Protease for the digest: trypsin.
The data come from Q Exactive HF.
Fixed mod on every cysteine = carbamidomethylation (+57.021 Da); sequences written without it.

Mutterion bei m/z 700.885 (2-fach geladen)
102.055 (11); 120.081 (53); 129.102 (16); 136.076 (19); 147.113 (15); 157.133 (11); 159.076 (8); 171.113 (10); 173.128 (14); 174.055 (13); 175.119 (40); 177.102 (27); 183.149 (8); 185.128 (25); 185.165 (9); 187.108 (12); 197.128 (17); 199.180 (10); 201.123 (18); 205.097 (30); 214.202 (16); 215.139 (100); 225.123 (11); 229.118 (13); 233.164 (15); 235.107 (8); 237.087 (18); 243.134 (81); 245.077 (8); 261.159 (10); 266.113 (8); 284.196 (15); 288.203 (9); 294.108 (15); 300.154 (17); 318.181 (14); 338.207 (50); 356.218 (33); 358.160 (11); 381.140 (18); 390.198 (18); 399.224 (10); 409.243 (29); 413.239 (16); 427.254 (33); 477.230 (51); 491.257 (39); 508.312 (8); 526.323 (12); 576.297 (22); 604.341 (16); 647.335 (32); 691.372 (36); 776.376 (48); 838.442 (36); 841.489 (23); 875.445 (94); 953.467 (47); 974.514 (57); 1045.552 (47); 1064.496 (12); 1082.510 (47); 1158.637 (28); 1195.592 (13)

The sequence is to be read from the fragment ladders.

Precursor m/z 700.885 at 2+ works out to 1399.755 Da neutral mass.

Beginning at water plus a proton (19.018), read the y ions from the C-terminus:
y1 147.113: +128.095 = K
y3 390.198: +243.085 = a gap (could be D + Q, or E + N, or G + W, in either order)
y4 477.230: +87.032 = S
y5 576.297: +99.067 = V
y6 647.335: +71.038 = A
y7 776.376: +129.041 = E
y8 875.445: +99.069 = V
y9 974.514: +99.069 = V
y10 1045.552: +71.038 = A
y11 1158.637: +113.085 = L/I
From the last y ion to the intact peptide (MH+): 242.13 = a gap (could be E + L/I, or K + N, in either order)

The b ladder begins at 1.007 (a proton) and is read from the N-terminus:
b2 243.134: +242.127 = a gap (could be E + L/I, or K + N, in either order)
b3 356.218: +113.084 = L/I
b4 427.254: +71.036 = A
b5 526.323: +99.069 = V

Sequence with mass gaps: [242.127 Da]LAVVEAVS[243.085 Da]K. Leu and Ile weigh the same, so both are written L.

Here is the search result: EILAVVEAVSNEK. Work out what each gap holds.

EI accounts for the 242.127 gap (calc. 242.127).
NE accounts for the 243.085 gap (calc. 243.086).
Its calculated mass is 1399.756 Da, and the precursor gives 1399.755.

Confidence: 0.99
Assignments: 102.055 = a1 | 129.102 = y1-H2O | 147.113 = y1 | 157.133 = internal LA-CO | 171.113 = internal AV | 185.128 = internal LA | 187.108 = internal VS | 201.123 = internal VE-CO | 215.139 = a2 | 225.123 = b2-H2O | 229.118 = internal VE | 243.134 = b2 | 284.196 = internal LAV | 300.154 = internal VEA | 338.207 = b3-H2O | 356.218 = b3 | 390.198 = y3 | 399.224 = internal AVVE | 409.243 = b4-H2O | 427.254 = b4 | 477.230 = y4 | 508.312 = b5-H2O | 526.323 = b5 | 576.297 = y5 | 647.335 = y6 | 776.376 = y7 | 875.445 = y8 | 974.514 = y9 | 1045.552 = y10 | 1158.637 = y11